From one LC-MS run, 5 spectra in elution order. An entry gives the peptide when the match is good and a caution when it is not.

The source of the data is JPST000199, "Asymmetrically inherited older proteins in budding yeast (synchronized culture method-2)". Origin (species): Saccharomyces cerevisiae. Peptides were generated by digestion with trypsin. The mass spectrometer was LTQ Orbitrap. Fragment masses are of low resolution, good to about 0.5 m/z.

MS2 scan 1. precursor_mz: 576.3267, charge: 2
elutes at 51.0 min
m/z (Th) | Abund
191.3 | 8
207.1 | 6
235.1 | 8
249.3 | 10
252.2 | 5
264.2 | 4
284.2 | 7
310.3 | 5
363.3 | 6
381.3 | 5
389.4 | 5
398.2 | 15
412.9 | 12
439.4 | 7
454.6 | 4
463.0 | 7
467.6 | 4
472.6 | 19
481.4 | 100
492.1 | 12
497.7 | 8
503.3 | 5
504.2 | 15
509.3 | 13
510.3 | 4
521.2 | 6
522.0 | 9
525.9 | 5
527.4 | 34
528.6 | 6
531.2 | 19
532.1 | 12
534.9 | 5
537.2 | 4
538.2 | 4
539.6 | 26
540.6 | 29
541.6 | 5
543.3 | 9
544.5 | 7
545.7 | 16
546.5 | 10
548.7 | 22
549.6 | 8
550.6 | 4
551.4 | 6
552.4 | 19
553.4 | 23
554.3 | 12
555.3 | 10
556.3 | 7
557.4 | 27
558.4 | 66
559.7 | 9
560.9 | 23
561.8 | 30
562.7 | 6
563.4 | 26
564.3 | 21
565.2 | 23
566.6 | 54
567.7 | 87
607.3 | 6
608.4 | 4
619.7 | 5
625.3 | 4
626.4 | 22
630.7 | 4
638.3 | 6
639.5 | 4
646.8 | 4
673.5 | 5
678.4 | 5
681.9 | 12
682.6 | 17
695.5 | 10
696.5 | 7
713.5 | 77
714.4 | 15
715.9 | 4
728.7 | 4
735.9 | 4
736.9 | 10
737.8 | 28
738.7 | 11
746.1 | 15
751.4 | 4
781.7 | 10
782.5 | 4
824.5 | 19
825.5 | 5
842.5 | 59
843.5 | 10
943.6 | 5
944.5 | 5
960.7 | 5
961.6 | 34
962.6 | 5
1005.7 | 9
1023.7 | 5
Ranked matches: no reliable match

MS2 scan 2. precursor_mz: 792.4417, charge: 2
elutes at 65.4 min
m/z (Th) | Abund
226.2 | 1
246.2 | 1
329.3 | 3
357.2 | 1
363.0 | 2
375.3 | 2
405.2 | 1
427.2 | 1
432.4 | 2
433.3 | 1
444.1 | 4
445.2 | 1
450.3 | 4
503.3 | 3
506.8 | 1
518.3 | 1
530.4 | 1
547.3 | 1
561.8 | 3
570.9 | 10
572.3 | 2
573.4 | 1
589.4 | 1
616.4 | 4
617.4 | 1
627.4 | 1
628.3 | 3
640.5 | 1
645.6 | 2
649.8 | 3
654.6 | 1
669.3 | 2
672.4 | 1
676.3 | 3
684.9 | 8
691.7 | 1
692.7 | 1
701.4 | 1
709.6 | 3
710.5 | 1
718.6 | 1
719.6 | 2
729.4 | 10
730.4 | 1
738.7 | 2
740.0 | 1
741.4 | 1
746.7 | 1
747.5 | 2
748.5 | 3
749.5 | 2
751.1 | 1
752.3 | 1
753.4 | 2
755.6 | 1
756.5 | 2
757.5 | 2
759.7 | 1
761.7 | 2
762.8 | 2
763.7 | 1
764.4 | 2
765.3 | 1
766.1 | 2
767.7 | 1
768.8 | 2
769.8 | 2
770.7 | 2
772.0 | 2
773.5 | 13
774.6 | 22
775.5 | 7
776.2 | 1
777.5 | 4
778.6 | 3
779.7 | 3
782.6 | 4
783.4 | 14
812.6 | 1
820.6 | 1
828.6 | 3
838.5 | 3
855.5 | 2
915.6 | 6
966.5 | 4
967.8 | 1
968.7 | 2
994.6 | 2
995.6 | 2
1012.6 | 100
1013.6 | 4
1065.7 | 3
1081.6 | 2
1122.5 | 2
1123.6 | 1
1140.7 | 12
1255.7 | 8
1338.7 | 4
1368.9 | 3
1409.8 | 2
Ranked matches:
1. SQLDKPSVLLQEAR | 99%
Calculated mass: 1582.8679 Da; Protein's organism: Saccharomyces cerevisiae
Fragment annotation:
1012.6	y9
783.4	precursor-H2O^2+
1140.7	y10
570.9	y10^2+
729.4	y6
1255.7	y11
684.9	y12^2+
915.6	y8
1338.7	b12
444.1	b4
1013.6	y9 13C
616.4	y5
329.3	b3
628.3	y11^2+
828.6	y7
503.3	y4
1368.9	y12
838.5	b8-NH3
756.5	b7
994.6	y9-H2O
572.3	b5
855.5	b8
968.7	b9
757.5	b7 13C
730.4	y6 13C
617.4	y5 13C
445.2	b4 13C

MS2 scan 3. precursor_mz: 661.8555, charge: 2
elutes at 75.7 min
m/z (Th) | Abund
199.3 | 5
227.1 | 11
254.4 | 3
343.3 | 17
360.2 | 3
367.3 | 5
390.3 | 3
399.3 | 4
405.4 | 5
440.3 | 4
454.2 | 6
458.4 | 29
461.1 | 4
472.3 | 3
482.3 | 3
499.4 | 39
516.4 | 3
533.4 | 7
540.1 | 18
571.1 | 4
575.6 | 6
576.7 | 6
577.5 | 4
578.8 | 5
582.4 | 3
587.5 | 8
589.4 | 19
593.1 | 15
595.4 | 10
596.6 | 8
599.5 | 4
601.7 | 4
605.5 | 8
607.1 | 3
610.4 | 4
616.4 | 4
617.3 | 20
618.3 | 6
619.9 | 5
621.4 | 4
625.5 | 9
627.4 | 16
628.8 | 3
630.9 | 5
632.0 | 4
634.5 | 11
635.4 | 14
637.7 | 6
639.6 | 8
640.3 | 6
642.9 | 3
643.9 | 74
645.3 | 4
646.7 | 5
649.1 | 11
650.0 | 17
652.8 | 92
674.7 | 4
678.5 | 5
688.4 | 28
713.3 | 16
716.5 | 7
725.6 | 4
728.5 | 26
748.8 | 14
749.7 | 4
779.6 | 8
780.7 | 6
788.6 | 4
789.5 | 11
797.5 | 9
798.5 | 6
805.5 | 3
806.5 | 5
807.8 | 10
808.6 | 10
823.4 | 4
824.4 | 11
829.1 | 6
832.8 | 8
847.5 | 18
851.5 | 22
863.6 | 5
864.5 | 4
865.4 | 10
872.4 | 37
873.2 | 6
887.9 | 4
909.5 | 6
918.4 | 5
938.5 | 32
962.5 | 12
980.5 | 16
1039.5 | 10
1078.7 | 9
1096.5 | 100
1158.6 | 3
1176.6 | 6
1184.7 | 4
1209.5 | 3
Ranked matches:
1. ILGTSYVMDPVK | 99%
Calculated mass: 1321.6952 Da; Protein's organism: Saccharomyces cerevisiae
Fragment annotation:
1096.5	y10
652.8	precursor-H2O^2+
938.5	y8
458.4	y4
688.4	y6
851.5	y7
617.3	b6-H2O
589.4	y5
847.5	b8-H2O
343.3	y3
980.5	b9
635.4	b6
962.5	b9-H2O
227.1	b2
1039.5	y9
865.4	b8
1078.7	y10-H2O
716.5	b7-H2O
1176.6	b11
454.2	b5-H2O
618.3	b6-H2O 13C
199.3	a2
367.3	b4-H2O
440.3	y4-H2O
472.3	b5
1158.6	b11-H2O

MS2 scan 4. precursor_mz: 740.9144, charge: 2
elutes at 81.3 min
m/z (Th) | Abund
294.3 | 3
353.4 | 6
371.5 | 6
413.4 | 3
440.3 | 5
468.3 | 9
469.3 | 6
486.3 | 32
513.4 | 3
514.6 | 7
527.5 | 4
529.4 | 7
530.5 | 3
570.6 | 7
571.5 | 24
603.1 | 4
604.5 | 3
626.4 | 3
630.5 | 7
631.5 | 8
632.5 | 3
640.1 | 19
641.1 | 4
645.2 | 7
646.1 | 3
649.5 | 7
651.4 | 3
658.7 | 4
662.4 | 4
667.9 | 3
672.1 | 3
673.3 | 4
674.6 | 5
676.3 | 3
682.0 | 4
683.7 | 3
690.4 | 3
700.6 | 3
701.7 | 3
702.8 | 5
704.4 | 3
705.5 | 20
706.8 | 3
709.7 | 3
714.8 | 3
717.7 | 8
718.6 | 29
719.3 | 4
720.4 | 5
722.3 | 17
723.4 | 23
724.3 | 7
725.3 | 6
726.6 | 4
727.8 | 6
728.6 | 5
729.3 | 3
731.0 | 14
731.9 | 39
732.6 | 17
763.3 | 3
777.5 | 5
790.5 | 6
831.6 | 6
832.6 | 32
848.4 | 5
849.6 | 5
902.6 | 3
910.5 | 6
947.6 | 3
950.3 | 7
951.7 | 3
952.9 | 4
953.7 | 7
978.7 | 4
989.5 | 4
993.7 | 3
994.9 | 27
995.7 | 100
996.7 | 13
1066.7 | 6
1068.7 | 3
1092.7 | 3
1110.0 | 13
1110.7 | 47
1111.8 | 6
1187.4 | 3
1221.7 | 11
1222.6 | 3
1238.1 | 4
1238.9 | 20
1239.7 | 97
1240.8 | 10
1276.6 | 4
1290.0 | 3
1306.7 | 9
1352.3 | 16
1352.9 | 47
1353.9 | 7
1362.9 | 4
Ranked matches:
1. ELQDGQFKFKIK | 25%
2. anything else | 75%
Fragment annotation:
995.7	y8
1110.7	y9
731.9	precursor-H2O^2+
486.3	b4
1238.9	y10
996.7	y8 13C
1221.7	b10
468.3	b4-H2O
1111.8	y9 13C
790.5	a7
353.4	b3-H2O
978.7	y8-NH3
1222.6	b10 13C
1092.7	y9-H2O

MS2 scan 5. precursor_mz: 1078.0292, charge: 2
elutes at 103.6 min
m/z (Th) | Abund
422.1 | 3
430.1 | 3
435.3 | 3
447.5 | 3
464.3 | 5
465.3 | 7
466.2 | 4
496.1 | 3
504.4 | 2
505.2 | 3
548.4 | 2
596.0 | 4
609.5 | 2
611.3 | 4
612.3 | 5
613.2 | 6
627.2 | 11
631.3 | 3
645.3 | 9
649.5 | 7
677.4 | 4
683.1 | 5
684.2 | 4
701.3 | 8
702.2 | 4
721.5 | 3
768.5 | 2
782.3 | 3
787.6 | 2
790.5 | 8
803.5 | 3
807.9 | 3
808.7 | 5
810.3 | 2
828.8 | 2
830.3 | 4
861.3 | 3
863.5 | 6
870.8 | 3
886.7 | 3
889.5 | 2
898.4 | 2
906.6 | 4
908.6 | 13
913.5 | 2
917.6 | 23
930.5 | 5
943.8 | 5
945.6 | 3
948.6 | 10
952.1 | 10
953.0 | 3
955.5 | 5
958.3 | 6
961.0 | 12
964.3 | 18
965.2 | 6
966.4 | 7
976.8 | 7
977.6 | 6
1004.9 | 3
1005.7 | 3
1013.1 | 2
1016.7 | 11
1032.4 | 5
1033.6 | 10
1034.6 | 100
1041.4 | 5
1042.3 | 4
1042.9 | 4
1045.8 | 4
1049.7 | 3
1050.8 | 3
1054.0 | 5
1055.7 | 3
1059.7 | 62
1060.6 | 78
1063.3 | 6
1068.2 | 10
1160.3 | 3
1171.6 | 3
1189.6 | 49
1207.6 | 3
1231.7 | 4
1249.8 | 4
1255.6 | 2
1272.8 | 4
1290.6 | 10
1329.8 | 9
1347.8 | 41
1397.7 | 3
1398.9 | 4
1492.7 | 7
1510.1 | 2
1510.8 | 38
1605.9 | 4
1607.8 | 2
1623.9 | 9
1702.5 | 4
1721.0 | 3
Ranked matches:
1. SFSPIIYGTPWTQELC(+57.02)QK | 99%
Calculated mass: 2154.0456 Da; Protein's organism: Saccharomyces cerevisiae
Fragment annotation:
1034.6	y17^2+
1189.6	y9
1347.8	y11
1510.8	y12
917.6	y15^2+
908.6	y15-H2O^2+
961.0	y16^2+
952.1	y16-H2O^2+
1290.6	y10
948.6	b9-H2O
1623.9	y13
1329.8	y11-H2O
645.3	b6
790.5	b7-H2O
1492.7	y12-H2O
1249.8	b11
1231.7	b11-H2O
1605.9	y13-H2O
906.6	y7
677.4	y5
1721.0	b15
435.3	y3
1171.6	y9-H2O
889.5	y7-NH3
548.4	y4
1607.8	b14
504.4	a5